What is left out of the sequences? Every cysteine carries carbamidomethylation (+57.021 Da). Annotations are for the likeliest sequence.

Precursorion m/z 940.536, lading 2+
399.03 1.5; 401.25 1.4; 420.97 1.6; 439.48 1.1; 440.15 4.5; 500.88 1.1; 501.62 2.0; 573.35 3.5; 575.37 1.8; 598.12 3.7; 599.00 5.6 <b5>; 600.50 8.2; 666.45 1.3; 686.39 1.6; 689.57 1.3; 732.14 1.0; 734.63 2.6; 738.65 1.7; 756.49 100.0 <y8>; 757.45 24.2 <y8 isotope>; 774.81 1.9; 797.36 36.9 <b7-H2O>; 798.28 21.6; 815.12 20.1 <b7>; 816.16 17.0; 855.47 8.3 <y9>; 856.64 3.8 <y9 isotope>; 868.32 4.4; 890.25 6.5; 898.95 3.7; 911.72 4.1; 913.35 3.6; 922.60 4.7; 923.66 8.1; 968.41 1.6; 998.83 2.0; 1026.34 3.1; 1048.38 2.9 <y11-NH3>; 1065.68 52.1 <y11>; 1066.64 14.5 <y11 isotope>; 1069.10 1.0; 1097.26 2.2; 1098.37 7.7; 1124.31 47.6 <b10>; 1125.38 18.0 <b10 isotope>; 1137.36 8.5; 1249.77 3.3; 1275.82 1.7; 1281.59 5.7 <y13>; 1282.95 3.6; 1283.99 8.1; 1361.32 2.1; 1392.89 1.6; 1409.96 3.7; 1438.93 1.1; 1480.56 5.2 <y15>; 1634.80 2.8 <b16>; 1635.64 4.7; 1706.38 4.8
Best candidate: [+26.0157]-ILFAQSEPLVPSAAALAR, 0.90
Explained intensity: 66%; Backbone bonds with an ion: 6 of 17; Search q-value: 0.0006; Order not fixed by the main ion series: I1-F3, A4-Q5, S6-E7, P8-L9, P11-L16, A17-R18

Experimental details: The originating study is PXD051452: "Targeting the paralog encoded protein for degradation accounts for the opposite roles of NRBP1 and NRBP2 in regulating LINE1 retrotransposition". Taxon: Homo sapiens. Conditions of this sample: strain: MCF-7; material: cells; extract: immunoprecipitate, in-gel trypsin digest. The proteins were cleaved with trypsin. The fragment scans are low resolution (about ±0.5 m/z).